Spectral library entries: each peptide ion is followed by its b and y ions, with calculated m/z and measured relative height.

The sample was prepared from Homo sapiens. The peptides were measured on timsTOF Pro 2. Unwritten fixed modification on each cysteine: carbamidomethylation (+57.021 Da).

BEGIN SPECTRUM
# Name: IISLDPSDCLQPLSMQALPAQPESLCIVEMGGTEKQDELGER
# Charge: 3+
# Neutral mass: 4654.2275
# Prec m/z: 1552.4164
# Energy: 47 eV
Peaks
[542.318, 0.49] = b_5 / [839.391, 0.26] = y_15++ / [1189.054, 0.62] = y_21++ / [1242.604, 0.98] = b_11 / [1337.128, 1.00] = y_24++
END SPECTRUM

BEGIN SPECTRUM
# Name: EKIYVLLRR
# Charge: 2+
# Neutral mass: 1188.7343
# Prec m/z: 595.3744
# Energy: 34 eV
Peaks
[371.229, 0.78] = b_3 / [534.292, 0.30] = b_4 / [557.388, 0.27] = y_4 / [633.361, 0.44] = b_5 / [656.457, 0.28] = y_5 /
[819.520, 0.35] = y_6 / [859.529, 0.28] = b_7 / [932.604, 1.00] = y_7 / [1015.630, 0.52] = b_8
END SPECTRUM

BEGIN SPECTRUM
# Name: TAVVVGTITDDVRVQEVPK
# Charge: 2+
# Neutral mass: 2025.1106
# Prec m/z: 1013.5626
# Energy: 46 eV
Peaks
[244.166, 0.96] = y_2 / [272.160, 0.71] = b_3 / [343.234, 0.61] = y_3 / [371.229, 1.00] = b_4 / [470.297, 0.99] = b_5 /
[527.319, 0.30] = b_6 / [600.335, 0.74] = y_5 / [741.451, 0.41] = b_8 / [954.573, 0.36] = y_8 / [1184.627, 0.14] = y_10 /
[1285.675, 0.33] = y_11 / [1426.790, 0.17] = b_14 / [1499.806, 0.32] = y_13 / [1655.896, 0.36] = y_15
END SPECTRUM

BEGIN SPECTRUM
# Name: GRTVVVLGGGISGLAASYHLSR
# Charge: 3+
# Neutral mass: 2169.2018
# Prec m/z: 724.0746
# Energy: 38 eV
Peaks
[262.151, 0.63] = y_2 / [338.182, 0.18] = y_5++ / [375.235, 0.19] = y_3 / [420.259, 0.96] = b_9++ / [452.735, 0.84] = y_8++ /
[505.311, 1.00] = b_11++ / [512.294, 0.32] = y_4 / [513.314, 0.75] = b_5 / [537.788, 0.42] = y_10++ / [548.827, 0.60] = b_12++ /
[581.304, 0.70] = y_11++ / [612.383, 0.27] = b_6 / [675.357, 0.77] = y_5 / [725.467, 0.14] = b_7 / [762.389, 0.82] = y_6 /
[833.426, 0.62] = y_7 / [896.531, 0.37] = b_10 / [904.464, 0.37] = y_8 / [1009.615, 0.29] = b_11 / [1074.569, 0.29] = y_10 /
[1153.669, 0.32] = b_13 / [1161.601, 0.63] = y_11 / [1266.753, 0.34] = b_14 / [1331.707, 0.14] = y_13 / [1337.790, 0.14] = b_15 /
[1658.922, 0.14] = b_18
END SPECTRUM

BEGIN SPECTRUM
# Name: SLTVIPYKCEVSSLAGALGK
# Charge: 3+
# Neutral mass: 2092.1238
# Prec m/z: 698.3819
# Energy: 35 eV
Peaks
[201.123, 0.37] = b_2 / [204.134, 0.28] = y_2 / [302.171, 0.25] = b_3 / [315.203, 0.25] = y_7++ / [317.218, 0.32] = y_3 /
[388.255, 0.18] = y_4 / [401.239, 0.42] = b_4 / [402.235, 0.34] = y_9++ / [445.277, 0.29] = y_5 / [514.324, 1.00] = b_5 /
[516.314, 0.53] = y_6 / [629.398, 0.15] = y_7 / [660.353, 0.41] = y_13++ / [689.358, 0.33] = b_12++ / [716.430, 0.63] = y_8 /
[741.885, 0.22] = y_14++ / [790.411, 0.18] = y_15++ / [803.462, 0.08] = y_9 / [846.953, 0.44] = y_16++ / [902.531, 0.18] = y_10 /
[902.535, 0.30] = b_8 / [947.011, 0.41] = y_18++ / [1031.573, 0.09] = y_11 / [1191.604, 0.18] = y_12 / [1191.608, 0.38] = b_10 /
[1319.699, 0.37] = y_13 / [1482.762, 0.25] = y_14 / [1579.815, 0.18] = y_15 / [1692.899, 0.17] = y_16
END SPECTRUM

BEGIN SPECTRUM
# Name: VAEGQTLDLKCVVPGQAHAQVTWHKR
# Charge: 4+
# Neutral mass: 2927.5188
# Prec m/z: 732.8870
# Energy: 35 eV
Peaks
[357.177, 0.62] = b_4 / [581.815, 0.87] = y_9++ / [586.283, 0.24] = b_6 / [608.306, 0.16] = b_11++ / [617.334, 0.13] = y_10++ /
[657.840, 0.27] = b_12++ / [727.400, 0.28] = y_5 / [758.400, 1.00] = y_13++ / [826.468, 0.33] = y_6 / [937.484, 0.62] = y_16++ /
[1025.564, 0.26] = y_8 / [1052.036, 0.74] = b_20++ / [1058.073, 0.33] = y_18++ / [1115.587, 0.29] = y_19++ / [1215.604, 0.41] = b_11 /
[1314.672, 0.72] = b_12 / [1515.793, 0.13] = y_13
END SPECTRUM

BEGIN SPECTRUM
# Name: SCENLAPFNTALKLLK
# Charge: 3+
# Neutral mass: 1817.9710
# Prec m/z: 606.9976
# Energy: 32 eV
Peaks
[248.070, 0.27] = b_2 / [373.281, 0.29] = y_3 / [491.155, 0.15] = b_4 / [501.376, 0.36] = y_4 / [524.332, 0.78] = y_9++ /
[572.858, 1.00] = y_10++ / [604.240, 0.31] = b_5 / [608.377, 0.52] = y_11++ / [614.460, 0.14] = y_5 / [675.277, 0.48] = b_6 /
[685.497, 0.41] = y_6 / [786.545, 0.31] = y_7 / [900.588, 0.51] = y_8 / [1047.656, 0.30] = y_9 / [1144.709, 1.00] = y_10 /
[1215.746, 0.15] = y_11
END SPECTRUM

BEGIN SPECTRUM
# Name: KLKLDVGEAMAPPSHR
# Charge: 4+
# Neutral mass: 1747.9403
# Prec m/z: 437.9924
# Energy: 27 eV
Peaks
[297.161, 0.91] = y_5++ / [312.178, 0.81] = y_2 / [349.234, 0.77] = b_6++ / [370.281, 0.50] = b_3 / [399.210, 0.41] = y_3 /
[496.263, 0.73] = y_4 / [593.315, 1.00] = y_5 / [664.353, 0.33] = y_6 / [697.461, 0.56] = b_6 / [754.482, 0.97] = b_7
END SPECTRUM

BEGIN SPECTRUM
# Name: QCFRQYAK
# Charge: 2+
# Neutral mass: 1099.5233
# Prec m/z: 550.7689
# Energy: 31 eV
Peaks
[381.213, 0.62] = y_3 / [436.165, 0.83] = b_3 / [509.272, 0.13] = y_4 / [592.266, 1.00] = b_4 / [665.373, 0.30] = y_5 /
[720.325, 0.69] = b_5 / [812.441, 0.65] = y_6 / [883.388, 0.12] = b_6 / [954.425, 0.57] = b_7 / [972.472, 0.30] = y_7
END SPECTRUM

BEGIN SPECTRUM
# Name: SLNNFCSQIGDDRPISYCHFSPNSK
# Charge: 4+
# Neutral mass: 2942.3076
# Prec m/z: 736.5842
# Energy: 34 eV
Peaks
[315.166, 0.56] = b_3 / [429.209, 0.20] = b_4 / [445.241, 1.00] = y_4 / [488.719, 0.40] = y_8++ / [532.273, 0.53] = y_5 /
[570.251, 0.12] = y_9++ / [576.278, 0.41] = b_5 / [613.767, 0.24] = y_10++ / [679.341, 0.85] = y_6 / [816.400, 0.31] = y_7 /
[854.399, 0.55] = y_14++ / [911.912, 0.48] = y_15++ / [940.423, 1.00] = y_16++ / [951.399, 0.23] = b_8 / [976.431, 0.34] = y_8 /
[996.965, 0.90] = y_17++ / [1060.995, 0.30] = y_18++ / [1104.511, 0.13] = y_19++ / [1139.494, 0.57] = y_9 / [1184.526, 0.55] = y_20++ /
[1226.526, 0.29] = y_10 / [1258.060, 0.16] = y_21++
END SPECTRUM

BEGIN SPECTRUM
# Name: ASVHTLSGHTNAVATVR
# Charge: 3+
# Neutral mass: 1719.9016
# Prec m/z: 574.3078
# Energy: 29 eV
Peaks
[375.235, 0.34] = y_3 / [377.198, 0.29] = b_8++ / [395.204, 0.46] = b_4 / [445.728, 0.25] = b_9++ / [446.272, 0.50] = y_4 /
[484.767, 0.31] = y_9++ / [496.251, 0.81] = b_5 / [545.341, 1.00] = y_5 / [553.273, 0.36] = b_11++ / [556.794, 0.20] = y_11++ /
[588.791, 0.21] = b_12++ / [609.336, 0.19] = b_6 / [613.336, 0.59] = y_12++ / [616.378, 0.65] = y_6 / [638.326, 0.11] = b_13++ /
[663.860, 0.41] = y_13++ / [730.421, 0.49] = y_7 / [732.389, 0.37] = y_14++ / [753.389, 0.21] = b_8 / [831.468, 0.11] = y_8 /
[1112.581, 0.08] = y_11 / [1176.576, 0.08] = b_12 / [1225.665, 0.31] = y_12
END SPECTRUM

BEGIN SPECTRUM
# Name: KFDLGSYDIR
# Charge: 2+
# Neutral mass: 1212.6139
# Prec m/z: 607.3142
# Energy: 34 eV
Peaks
[288.203, 0.79] = y_2 / [391.198, 0.45] = b_3 / [403.230, 0.11] = y_3 / [504.282, 0.11] = b_4 / [561.303, 0.29] = b_5 /
[566.293, 0.35] = y_4 / [648.335, 0.27] = b_6 / [653.325, 0.27] = y_5 / [710.347, 1.00] = y_6 / [811.398, 0.24] = b_7 /
[823.431, 0.30] = y_7 / [926.425, 0.58] = b_8 / [938.458, 0.33] = y_8 / [1085.526, 0.60] = y_9
END SPECTRUM

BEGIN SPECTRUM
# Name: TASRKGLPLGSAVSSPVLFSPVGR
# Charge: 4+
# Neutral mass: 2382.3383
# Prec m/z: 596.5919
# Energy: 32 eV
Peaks
[428.262, 1.00] = y_4 / [491.296, 0.28] = b_10++ / [515.294, 0.63] = y_5 / [534.812, 0.75] = b_11++ / [570.330, 0.48] = b_12++ /
[619.864, 0.57] = b_13++ / [662.362, 0.82] = y_6 / [663.380, 0.52] = b_14++ / [706.896, 0.23] = b_15++ / [714.426, 0.35] = b_7 /
[755.423, 0.60] = b_16++ / [775.446, 0.59] = y_7 / [804.957, 0.25] = b_17++ / [874.515, 0.59] = y_8 / [971.567, 0.27] = y_9 /
[1139.653, 0.25] = b_12 / [1145.631, 0.26] = y_11 / [1459.790, 0.10] = y_15
END SPECTRUM